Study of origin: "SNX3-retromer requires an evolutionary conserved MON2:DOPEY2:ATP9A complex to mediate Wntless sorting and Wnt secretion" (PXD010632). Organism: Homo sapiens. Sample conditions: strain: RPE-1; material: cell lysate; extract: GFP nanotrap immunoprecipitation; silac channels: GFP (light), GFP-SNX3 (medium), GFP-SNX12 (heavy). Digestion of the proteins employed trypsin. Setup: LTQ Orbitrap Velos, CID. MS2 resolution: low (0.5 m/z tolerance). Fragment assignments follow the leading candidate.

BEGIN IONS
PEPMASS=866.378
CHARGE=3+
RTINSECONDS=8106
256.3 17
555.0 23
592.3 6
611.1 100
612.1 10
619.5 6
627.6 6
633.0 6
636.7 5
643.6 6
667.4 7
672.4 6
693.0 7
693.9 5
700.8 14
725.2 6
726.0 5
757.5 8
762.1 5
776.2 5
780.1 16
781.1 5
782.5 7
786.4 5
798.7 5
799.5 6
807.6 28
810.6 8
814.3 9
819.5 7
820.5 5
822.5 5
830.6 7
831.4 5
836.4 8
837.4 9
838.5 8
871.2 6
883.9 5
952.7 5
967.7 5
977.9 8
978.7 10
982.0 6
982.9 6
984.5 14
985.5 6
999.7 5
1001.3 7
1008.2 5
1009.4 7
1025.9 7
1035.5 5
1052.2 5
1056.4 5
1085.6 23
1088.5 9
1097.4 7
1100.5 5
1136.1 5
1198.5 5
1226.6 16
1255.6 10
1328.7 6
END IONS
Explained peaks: 256.3 (b3) | 672.4 (b13^2) | 837.4 (y8-H2O) | 1255.6 (y25^2)
Assignment: SPAQC(+57.02)LPPASSSC(+57.02)APSSGGC(+57.02)GPSSER(+6.02)
How sure: 45%
Competing matches: another sequence or form [55%]
Measured neutral mass: 2596.112 Da